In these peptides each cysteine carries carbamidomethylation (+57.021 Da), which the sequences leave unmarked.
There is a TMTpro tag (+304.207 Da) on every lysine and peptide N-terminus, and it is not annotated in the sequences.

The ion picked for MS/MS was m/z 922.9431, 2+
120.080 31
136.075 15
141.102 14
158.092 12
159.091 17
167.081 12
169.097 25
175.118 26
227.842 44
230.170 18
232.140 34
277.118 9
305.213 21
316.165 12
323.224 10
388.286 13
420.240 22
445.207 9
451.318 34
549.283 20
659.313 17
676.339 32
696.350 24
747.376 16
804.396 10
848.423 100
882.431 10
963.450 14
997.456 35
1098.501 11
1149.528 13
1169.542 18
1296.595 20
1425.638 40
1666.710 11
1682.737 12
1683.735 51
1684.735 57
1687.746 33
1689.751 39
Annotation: imm(F) = 120.080, int AP-CO = 141.102, y1-NH3 = 158.092, imm(W) = 159.091, int AP = 169.097, y1 = 175.118, y2 = 232.140, int EF = 277.118, tag ion = 305.213, int PAF = 316.165, b1 = 420.240, int PAFE = 445.207, b2 = 549.283, y6-NH3 = 659.313, y6 = 676.339, b3 = 696.350, y7 = 747.376, y8 = 848.423, b4 = 882.431, y9 = 963.450, b5 = 997.456, b6 = 1098.501, y10 = 1149.528, b7 = 1169.542, y11 = 1296.595, y12 = 1425.638
Top candidate: DEFWDTAPAFEGR 99%
Modifications: only the fixed ones
Chemical formula: C78[13C]7H118N18[15N]2O26
Calculated mass: 1843.8702 Da
Error: +0.8 ppm
Intensity explained: 63%
Cleavages seen: 9 of 12
Measured neutral mass: 1843.872 Da
Order not fixed by the main ion series: P8-E11

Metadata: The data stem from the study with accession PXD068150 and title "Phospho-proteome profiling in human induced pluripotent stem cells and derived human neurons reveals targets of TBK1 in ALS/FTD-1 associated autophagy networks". Sample species: Homo sapiens. Conditions of this sample: method: TMTpro 18-plex, Orbitrap HCD MS2. Digestion protease: trypsin. The peptide ions were fragmented by HCD.